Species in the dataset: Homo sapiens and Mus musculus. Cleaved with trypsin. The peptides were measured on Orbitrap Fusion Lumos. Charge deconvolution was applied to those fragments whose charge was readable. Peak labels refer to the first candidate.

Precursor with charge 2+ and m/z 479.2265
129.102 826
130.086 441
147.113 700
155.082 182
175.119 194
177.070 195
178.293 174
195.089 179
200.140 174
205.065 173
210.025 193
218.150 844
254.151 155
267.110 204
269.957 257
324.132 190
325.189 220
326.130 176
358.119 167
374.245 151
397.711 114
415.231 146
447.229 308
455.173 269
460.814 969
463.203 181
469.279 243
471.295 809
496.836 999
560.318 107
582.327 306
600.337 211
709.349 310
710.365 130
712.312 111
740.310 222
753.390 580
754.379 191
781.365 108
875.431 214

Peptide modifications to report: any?
Yes. Modification entry: oxidation on M1 and oxidation on H3.

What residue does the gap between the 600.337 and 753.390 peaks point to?
The step is 153.053; histidine (H) with oxidation has residue mass 153.054 and matches it.

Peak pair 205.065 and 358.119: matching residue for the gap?
Measured gap 153.054 versus residue mass 153.054: a match to histidine (H) with oxidation.

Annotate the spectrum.
- 147.11: y1 +K
- 218.15: y2 +A
- 374.25: y4 +GV
- 471.30: y5 +P
- 600.34: y6 +E
- 753.39: y7 +H[Oxidation]
- 205.07: b2 +M[Oxidation]G
- 358.12: b3 +H[Oxidation]
- 740.31: b7
- 129.10: y1-18
- 130.09: y1-17
- 200.14: y2-18
- 582.33: y6-18
- 177.07: a2
- 712.31: a7
- 447.23: precursor-64^2
- 254.15: internal PGV
- 325.19: internal PGVA

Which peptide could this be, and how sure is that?
M[Oxidation]GH[Oxidation]EPGVAK (90%)

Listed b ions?
b2, b3 and b7.